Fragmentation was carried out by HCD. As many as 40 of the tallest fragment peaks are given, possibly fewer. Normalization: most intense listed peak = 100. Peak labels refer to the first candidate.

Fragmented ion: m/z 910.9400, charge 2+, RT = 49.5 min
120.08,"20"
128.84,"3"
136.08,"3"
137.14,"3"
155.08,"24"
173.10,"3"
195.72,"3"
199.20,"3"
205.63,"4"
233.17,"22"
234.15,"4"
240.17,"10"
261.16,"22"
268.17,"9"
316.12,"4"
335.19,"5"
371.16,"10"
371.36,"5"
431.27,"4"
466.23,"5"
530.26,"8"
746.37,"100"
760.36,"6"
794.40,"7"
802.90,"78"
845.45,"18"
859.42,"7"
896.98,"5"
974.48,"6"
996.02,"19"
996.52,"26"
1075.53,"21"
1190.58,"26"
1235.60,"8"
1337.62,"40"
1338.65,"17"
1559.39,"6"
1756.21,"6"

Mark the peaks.
120.08 (imm. F) | 155.08 (internal PG) | 233.17 (internal IF-28) | 234.15 (y2) | 261.16 (internal IF) | 268.17 (internal PGI) | 335.19 (y3) | 371.16 (b4) | 466.23 (b5-18) | 530.26 (internal PGIFD) | 746.37 (y7) | 802.90 (y15^2+) | 845.45 (y8) | 974.48 (y9) | 1075.53 (y10) | 1190.58 (y11) | 1337.62 (y12)

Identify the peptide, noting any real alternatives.
DTPGIFDTEVPNAETSK
Conf.: very strong, 99%

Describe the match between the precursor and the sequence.
Compared with the calculated m/z (910.9311), the error amounts to +9.8 ppm.